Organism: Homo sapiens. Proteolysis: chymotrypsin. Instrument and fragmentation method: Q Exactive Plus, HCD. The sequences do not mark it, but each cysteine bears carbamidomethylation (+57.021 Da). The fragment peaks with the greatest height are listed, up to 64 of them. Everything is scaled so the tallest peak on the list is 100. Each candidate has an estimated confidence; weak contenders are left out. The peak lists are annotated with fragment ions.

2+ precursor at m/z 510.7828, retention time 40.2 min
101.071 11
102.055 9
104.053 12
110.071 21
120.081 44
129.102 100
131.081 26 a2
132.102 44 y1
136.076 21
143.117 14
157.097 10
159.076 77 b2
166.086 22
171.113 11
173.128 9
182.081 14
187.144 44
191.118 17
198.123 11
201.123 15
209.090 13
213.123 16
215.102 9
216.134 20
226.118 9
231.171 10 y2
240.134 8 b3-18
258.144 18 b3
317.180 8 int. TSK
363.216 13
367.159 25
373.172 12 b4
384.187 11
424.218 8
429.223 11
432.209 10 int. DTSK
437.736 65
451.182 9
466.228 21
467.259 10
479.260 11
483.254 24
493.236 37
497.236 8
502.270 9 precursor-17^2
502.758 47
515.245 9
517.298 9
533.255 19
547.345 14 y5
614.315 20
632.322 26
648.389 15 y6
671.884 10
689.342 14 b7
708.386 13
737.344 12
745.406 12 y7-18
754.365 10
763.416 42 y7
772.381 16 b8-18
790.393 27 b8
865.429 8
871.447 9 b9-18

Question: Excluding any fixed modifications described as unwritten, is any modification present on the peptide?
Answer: No, there is none to report.

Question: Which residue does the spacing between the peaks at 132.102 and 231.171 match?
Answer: The gap is 99.069, which matches valine (V), residue mass 99.068.

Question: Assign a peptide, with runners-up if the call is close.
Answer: TGVDTSKTVL
Match confidence: 0.99